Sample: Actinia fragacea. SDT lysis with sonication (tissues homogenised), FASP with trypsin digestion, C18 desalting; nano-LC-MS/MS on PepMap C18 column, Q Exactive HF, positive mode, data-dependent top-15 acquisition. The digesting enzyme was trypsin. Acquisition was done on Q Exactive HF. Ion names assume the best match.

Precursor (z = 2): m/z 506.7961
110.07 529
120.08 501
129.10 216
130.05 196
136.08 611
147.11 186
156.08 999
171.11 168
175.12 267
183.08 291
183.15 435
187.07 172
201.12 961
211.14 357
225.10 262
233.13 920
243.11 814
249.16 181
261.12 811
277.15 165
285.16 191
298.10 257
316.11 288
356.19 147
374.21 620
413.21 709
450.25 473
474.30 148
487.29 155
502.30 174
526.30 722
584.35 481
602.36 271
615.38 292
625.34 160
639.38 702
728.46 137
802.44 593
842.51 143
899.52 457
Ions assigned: y1 +H at 156.08, y2 +S at 243.11, y3 +L at 356.19, y4 +G at 413.21, y5 +I at 526.30, y6 +L at 639.38, y7 +Y at 802.44, y8(2+) +P at 450.25, b2 +LP at 211.14, b3 +Y at 374.21, b4 +L at 487.29, y2-18 at 225.10, a2 at 183.15, internal IG at 171.11, internal LS at 201.12, internal PY-28 at 233.13, internal YL-28 at 249.16, internal PY at 261.12, internal YL at 277.15, imm(H) at 110.07, imm(Y) at 136.08
Possible identities:
1) LPYLIGLSH | 99%
Elemental formula: C49H77N11O12 | Theoretical neutral mass: 1011.5753 Da | Precursor error: +2.3 ppm | Intensity explained: 70% | Bonds covered: 8 of 8 | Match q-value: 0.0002 | Protein match: Uncharacterized protein LOC116295133 (LOC116295133, A0A6P8I1G1) | Observed mass: 1011.578 Da | Residues the ladder does not order: none